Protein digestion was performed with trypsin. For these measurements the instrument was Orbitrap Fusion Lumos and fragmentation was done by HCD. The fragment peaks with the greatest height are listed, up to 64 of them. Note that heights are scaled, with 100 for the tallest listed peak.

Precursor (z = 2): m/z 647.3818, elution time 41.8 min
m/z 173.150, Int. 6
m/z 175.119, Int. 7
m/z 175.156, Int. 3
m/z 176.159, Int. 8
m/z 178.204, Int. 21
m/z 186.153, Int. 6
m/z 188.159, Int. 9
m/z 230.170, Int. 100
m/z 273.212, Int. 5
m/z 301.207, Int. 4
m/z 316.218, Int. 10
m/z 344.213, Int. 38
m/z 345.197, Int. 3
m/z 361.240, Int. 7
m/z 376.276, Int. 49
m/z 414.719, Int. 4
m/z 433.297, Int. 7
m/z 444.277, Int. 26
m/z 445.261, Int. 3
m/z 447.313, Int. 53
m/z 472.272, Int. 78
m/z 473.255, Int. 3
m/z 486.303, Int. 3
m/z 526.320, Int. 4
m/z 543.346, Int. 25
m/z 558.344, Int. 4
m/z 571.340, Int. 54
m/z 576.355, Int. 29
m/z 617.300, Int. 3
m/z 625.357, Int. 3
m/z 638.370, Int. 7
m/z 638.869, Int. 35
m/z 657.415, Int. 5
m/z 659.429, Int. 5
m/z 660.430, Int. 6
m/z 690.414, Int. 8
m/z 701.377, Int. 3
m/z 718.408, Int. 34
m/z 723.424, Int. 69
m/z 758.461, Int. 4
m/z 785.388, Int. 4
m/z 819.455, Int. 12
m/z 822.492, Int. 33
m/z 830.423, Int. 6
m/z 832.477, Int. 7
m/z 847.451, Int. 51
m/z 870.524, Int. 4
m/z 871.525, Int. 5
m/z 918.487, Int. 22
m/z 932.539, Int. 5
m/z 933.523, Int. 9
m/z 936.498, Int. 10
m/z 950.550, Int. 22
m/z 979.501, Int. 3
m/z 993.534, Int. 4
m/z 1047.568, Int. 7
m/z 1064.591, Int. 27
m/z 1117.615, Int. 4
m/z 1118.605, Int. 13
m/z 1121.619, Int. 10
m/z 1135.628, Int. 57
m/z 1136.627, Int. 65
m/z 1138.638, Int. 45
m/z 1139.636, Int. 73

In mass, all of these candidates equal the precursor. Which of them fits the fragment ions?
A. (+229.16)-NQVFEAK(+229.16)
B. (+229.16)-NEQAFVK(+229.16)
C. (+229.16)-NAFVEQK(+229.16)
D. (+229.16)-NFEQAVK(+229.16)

Candidate A. Series b and y, matched ions: 12 for A, 5 for B, 4 for C and 4 for D.

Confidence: very strong
Fragment matches:
y1 +K(+229.16): 376.276
y2 +A: 447.313
y3 +E: 576.355
y4 +F: 723.424
y5 +V: 822.492
y6 +Q: 950.550
b1 +(+229.16)-N: 344.213
b2 +Q: 472.272
b3 +V: 571.340
b4 +F: 718.408
b5 +E: 847.451
b6 +A: 918.487
y3-H2O: 558.344
y6-H2O: 932.539
y6-NH3: 933.523
b4-NH3: 701.377
b5-NH3: 830.423
a1: 316.218
a2: 444.277
a3: 543.346
a4: 690.414
a5: 819.455
prec-H2O 2+: 638.370
prec-NH3 2+: 638.869
whole tag: 230.170